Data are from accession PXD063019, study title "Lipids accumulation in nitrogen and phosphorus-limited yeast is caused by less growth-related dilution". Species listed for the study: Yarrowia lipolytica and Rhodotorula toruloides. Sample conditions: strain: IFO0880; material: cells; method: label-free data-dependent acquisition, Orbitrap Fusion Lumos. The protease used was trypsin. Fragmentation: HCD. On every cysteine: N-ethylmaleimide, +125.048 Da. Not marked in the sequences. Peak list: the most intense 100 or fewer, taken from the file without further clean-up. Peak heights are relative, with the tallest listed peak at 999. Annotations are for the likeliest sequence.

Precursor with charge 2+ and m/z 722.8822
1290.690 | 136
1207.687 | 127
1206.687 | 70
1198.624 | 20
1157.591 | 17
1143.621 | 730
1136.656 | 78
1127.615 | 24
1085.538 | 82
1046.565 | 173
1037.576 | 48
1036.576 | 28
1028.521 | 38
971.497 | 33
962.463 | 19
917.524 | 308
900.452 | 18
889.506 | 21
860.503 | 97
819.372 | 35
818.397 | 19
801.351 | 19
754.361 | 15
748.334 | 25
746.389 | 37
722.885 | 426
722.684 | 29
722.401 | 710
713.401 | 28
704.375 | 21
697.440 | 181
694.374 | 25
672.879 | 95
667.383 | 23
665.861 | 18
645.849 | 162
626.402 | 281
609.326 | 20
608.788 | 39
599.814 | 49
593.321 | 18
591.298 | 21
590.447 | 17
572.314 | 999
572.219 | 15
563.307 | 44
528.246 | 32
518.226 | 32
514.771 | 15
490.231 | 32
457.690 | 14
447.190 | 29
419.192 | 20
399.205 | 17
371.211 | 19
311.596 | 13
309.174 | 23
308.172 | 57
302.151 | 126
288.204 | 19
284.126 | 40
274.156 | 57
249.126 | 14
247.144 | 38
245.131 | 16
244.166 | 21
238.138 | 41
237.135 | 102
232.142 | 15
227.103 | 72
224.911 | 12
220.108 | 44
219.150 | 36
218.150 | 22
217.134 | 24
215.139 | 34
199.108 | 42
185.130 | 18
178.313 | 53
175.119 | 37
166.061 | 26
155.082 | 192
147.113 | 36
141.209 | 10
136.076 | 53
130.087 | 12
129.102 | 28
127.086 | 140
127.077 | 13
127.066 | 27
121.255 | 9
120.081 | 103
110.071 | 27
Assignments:
- y1, 175.12
- y2, 288.20
- y6, 626.40
- y7, 697.44
- y8, 860.50
- y9, 917.52
- y10, 1046.57
- y11, 1143.62
- y11(2+), 572.31
- y12, 1290.69
- y12(2+), 645.85
- y13(2+), 694.37
- b2, 155.08
- b3, 302.15
- b4, 399.21
- b5, 528.25
- b7, 748.33
- b8, 819.37
- y11-H2O(2+), 563.31
- a2, 127.09
- a3, 274.16
- a4, 371.21
- precursor(2+), 722.89
- int PE-CO, 199.11
- int PF-CO, 217.13
- int PE, 227.10
- int PF, 245.13
- int PEG, 284.13
- int PEGY, 447.19
- int PEGYA, 518.23
- F immonium, 120.08
- Y immonium, 136.08
What it could be: {"GPFPEGYAPAGIIR": "65%", "GPFPEGYAPAGILR": "35%"}
The I/L forms fit the peaks equally well.